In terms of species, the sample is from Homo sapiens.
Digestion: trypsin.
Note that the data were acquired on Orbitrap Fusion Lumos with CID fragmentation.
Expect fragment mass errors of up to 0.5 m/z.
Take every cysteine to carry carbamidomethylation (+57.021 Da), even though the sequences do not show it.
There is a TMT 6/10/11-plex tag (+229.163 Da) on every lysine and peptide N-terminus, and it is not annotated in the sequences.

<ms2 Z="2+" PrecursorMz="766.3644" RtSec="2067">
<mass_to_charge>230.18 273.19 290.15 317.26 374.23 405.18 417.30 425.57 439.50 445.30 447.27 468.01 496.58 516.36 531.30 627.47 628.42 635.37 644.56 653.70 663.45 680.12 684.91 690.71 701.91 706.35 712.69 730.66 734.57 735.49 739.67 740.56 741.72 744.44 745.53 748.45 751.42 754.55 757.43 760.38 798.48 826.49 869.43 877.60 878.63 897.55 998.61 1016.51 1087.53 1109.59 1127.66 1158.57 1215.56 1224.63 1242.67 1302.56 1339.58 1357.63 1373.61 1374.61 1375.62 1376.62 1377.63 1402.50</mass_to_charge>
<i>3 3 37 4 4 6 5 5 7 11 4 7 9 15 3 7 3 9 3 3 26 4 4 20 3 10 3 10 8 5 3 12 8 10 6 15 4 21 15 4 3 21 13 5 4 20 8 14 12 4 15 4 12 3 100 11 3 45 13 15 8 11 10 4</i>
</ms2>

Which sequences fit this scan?
SGAAFYATEDDR (99%)

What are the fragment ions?
y2 +DR at 290.15, y3 +D at 405.18, y5 +TE at 635.37, y6 +A at 706.35, y7 +Y at 869.43, y8 +F at 1016.51, y9 +A at 1087.53, y10 +A at 1158.57, y11 +G at 1215.56, b1 +S at 317.26, b2 +G at 374.23, b3 +A at 445.30, b4 +A at 516.36, b5 +F at 663.45, b6 +Y at 826.49, b7 +A at 897.55, b8 +T at 998.61, b9 +E at 1127.66, b10 +D at 1242.67, b11 +D at 1357.63, y2-NH3 at 273.19, b9-H2O at 1109.59, b10-H2O at 1224.63, b11-H2O at 1339.58, a3 at 417.30, a6 at 798.48, precursor-H2O²⁺ at 757.43

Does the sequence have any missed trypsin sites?
There are none.

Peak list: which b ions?
b1, b2, b3, b4, b5, b6, b7, b8, b9, b10 and b11.

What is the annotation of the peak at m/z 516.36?
The ion observed at m/z 516.36 is b4. It represents the first 4 residues (SGAA), charge 1+.